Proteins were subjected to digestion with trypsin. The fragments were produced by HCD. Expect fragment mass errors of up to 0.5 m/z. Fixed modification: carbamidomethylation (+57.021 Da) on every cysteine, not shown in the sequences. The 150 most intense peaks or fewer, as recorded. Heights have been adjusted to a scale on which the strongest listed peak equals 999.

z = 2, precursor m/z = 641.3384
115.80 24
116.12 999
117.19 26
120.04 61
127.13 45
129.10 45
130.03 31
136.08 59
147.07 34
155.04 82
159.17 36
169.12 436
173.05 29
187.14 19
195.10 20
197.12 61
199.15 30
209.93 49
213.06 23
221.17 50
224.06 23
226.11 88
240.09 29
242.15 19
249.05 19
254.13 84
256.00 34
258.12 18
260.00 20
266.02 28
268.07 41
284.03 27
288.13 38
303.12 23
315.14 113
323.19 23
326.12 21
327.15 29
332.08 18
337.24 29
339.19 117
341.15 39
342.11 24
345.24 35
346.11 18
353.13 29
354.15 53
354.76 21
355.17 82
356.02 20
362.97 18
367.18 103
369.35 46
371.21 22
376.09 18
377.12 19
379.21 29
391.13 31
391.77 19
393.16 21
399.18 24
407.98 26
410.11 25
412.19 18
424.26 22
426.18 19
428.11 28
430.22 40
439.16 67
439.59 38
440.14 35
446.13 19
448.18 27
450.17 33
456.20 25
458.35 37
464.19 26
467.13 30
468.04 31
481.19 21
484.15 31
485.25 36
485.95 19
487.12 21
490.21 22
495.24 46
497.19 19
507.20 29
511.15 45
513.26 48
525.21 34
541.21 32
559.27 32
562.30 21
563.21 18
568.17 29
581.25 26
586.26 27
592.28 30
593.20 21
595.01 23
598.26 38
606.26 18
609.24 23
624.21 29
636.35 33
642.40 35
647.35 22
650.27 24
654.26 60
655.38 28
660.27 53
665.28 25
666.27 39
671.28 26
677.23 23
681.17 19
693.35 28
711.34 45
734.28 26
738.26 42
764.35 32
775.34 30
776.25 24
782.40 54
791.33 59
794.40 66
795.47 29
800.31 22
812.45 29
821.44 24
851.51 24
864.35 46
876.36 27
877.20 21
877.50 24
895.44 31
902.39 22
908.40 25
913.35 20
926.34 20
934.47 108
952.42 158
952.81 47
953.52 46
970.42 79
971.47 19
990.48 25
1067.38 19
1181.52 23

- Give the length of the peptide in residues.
  Residue count: 14.

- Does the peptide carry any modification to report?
  No, there is none to report.

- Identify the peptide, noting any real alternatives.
  LGPVSAEGTTGPVP
Estimated probability: 99%

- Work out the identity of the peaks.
  116.12 [y1+]; 240.09 [a3+]; 268.07 [b3+]; 339.19 [a4+]; 367.18 [b4+]; 507.20 [b6-H2O+]; 525.21 [b6+]; 636.35 [b7-H2O+]; 654.26 [b7+]; 655.38 [b7+ isotope]; 693.35 [b8-H2O+]; 711.34 [b8+]; 794.40 [b9-H2O+]; 795.47 [b9-H2O+ isotope]; 812.45 [b9+]; 895.44 [b10-H2O+]; 952.42 [b11-H2O+]; 970.42 [b11+]; 971.47 [b11+ isotope]

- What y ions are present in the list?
  y1.

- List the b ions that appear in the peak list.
  b3, b4, b6, b7, b8, b9 and b11.